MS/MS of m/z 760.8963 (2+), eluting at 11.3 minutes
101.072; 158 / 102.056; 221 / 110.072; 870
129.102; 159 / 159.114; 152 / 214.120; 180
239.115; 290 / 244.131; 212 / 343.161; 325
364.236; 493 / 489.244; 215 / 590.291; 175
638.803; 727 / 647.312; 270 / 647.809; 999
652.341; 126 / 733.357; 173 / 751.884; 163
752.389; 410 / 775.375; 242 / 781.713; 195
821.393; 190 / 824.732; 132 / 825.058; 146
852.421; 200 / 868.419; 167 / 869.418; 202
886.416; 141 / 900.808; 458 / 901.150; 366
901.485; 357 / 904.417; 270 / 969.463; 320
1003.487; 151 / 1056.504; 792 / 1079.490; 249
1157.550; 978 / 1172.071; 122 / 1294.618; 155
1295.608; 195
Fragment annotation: 652.34 = y6, 868.42 = y8 +SE, 969.46 = y9 +T, 1056.50 = y10 +S, 1157.55 = y11 +T, 1294.62 = y12 +H, 647.81 = y12(2+), 364.24 = b3 +LIH, 638.80 = y12-H2O(2+), 751.88 = precursor-H2O(2+), 752.39 = precursor-NH3(2+), 239.12 = internal HT, 102.06 = imm(E), 110.07 = imm(H)
Top hit: LIHTSTSEVYGSAR
Conf.: 90%
Mods: none | Error: +9.8 ppm | Matched intensity: 54% | Protein's organism: Acididesulfobacillus acetoxydans | Neutral mass: 1519.778 Da | Residues whose order the peaks leave open: S7-E8, V9-R14
Likely co-fragmented peptide: ELGGNGRKEAGQAQMNKGAGTSAEETTQVEQGTGAEGR (5+, m/z 761.77): 489.24 = y5, 590.29 = y6, 647.31 = y7, 775.38 = y8, 904.42 = y9, 1003.49 = y10

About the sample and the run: Sample species: Acididesulfobacillus acetoxydans. Conditions of this sample: strain: DSM 29876; material: cells; medium: anoxic basal medium with glycerol and yeast extract; time: mid-exponential phase; treatment: sulfate as electron acceptor (20 mM sulfate). Enzymatic digestion was performed using trypsin. Spectra were recorded on Orbitrap Exploris 480 using HCD fragmentation.